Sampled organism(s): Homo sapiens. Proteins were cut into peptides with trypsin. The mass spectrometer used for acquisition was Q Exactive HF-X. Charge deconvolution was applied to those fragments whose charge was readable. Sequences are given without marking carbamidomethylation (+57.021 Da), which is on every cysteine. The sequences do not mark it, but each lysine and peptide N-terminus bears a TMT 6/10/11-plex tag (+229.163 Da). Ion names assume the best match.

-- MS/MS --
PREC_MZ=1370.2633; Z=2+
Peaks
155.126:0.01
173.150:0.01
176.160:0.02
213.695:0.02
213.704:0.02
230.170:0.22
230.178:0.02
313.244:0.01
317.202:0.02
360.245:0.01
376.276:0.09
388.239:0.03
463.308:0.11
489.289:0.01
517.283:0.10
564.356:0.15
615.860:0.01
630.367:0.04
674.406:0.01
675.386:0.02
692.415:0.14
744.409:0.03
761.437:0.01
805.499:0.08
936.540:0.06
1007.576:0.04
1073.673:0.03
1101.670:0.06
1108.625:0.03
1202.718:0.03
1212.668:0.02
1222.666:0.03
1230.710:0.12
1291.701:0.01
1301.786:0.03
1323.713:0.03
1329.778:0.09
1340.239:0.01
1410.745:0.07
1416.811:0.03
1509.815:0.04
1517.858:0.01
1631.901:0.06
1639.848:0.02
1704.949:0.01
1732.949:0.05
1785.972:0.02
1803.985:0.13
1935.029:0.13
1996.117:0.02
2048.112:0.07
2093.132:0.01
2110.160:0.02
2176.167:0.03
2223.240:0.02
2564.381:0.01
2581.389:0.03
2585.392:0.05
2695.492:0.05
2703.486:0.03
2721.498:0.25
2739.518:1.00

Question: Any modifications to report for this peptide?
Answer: No modification to report.

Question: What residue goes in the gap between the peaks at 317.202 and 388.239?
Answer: The difference is 71.037, which corresponds to alanine (A), residue mass 71.037.

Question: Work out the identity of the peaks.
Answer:
y1 376.28
y2 463.31
y3 564.36
y4 692.42
y5 805.50
y6 936.54
y7 1007.58
y8 1108.63
y9 1222.67
y10 1323.71
y11 1410.75
y12 1509.82
y14 1996.12
y15 2110.16
y16 2223.24
b1 317.20
b2 388.24
b3 517.28
b4 630.37
b5 744.41
b6 1101.67
b7 1230.71
b8 1329.78
b9 1416.81
b10 1517.86
b11 1631.90
b12 1732.95
b13 1803.99
b14 1935.03
b15 2048.11
b16 2176.17
y4-H2O 674.41
y4-NH3 675.39
y15-NH3 2093.13
b13-H2O 1785.97
a2 360.25
a3 489.29
a6 1073.67
a7 1202.72
a8 1301.79
a12 1704.95
p 2739.52
cleaved tag 230.17

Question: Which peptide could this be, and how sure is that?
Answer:
1. SAELNKEVSTNTAMIQTSK: 99%

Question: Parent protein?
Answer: Keratin, type I cytoskeletal 13 (KRT13, P13646), residues 300 to 318.